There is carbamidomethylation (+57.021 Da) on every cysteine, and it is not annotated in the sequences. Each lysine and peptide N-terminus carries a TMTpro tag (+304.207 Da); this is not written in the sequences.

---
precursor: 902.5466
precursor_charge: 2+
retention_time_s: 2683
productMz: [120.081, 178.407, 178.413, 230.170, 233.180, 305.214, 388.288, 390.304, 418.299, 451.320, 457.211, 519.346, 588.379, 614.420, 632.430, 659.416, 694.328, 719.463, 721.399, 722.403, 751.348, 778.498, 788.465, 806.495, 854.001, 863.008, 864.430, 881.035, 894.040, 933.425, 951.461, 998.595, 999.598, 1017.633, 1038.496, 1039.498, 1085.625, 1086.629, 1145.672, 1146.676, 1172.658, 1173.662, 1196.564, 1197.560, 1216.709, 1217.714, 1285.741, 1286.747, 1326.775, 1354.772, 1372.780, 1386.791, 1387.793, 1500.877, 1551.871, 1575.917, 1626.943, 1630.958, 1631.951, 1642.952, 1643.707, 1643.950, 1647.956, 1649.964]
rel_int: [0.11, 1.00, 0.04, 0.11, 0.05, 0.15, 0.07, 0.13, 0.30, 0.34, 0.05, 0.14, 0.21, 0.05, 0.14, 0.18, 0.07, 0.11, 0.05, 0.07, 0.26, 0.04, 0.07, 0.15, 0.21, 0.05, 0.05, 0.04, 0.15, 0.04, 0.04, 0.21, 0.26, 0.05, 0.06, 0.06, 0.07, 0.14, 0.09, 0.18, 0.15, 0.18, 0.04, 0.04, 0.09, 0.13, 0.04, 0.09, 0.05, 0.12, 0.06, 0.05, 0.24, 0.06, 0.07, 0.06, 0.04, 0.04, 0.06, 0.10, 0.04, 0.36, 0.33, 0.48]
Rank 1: LTISSPLEAHK
Reliability: very strong
Mods: only the fixed ones; Precursor mass error: +1.9 ppm; Explained intensity: 39%; Cleavages seen: 9 of 10; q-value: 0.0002; Protein's organism: Homo sapiens
Labelled peaks:
y1: 451.320
y2: 588.379
y3: 659.416
y4: 788.465
y6: 998.595
y7: 1085.625
y8: 1172.658
y9: 1285.741
y10: 1386.791
b1: 418.299
b2: 519.346
b3: 632.430
b4: 719.463
b5: 806.495
b8: 1145.672
b9: 1216.709
b3-18: 614.420
a1: 390.304
a5: 778.498
tag ion: 305.214
y6+i: 999.598
y8+i: 1173.662
b9+i: 1217.714

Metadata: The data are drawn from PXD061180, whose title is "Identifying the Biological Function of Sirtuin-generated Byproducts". The sample derives from Homo sapiens. Sample conditions: strain: HCT116; material: cell lysate; extract: soluble fraction after 48-58 °C heat gradient; multiplexed treatments: water control, O-acetyl-ADP-ribose, ADP-ribose, nicotinamide, NAD, AMP (1 mM each). Proteolytic enzyme: trypsin. Instrument: Orbitrap Fusion Lumos; fragmentation: HCD.